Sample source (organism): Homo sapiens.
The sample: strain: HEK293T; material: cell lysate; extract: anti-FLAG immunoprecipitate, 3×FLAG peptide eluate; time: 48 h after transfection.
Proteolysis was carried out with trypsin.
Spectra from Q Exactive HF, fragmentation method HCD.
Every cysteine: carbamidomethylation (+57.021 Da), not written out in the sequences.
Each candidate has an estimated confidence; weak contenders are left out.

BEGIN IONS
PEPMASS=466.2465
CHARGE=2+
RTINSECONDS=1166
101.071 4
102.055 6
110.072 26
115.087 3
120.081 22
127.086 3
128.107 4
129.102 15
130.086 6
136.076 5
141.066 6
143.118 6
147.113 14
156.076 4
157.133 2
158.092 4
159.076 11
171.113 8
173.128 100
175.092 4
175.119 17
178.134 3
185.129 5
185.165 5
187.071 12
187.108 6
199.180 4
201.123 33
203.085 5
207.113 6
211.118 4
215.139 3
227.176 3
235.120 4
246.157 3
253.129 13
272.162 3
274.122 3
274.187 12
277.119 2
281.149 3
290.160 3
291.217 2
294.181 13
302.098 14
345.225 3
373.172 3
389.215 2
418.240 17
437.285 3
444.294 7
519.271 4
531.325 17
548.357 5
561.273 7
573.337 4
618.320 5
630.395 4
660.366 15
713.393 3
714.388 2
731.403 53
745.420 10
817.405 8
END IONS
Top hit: GEDVLGSVR (confident, 99%)
Chemical formula: C38H66N12O15; Monoisotopic mass: 930.4771 Da; Error: +1.5 ppm; Intensity explained: 20%; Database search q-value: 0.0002; Neutral mass: 930.478 Da; Residues the ladder does not order: G1-E2, G6-S7
Marked peaks:
- 175.119: y1
- 274.187: y2
- 418.240: y4
- 531.325: y5
- 630.395: y6
- 745.420: y7
- 187.071: b2
- 302.098: b3
- 158.092: y1-NH3
- 159.076: a2
- 102.055: immonium E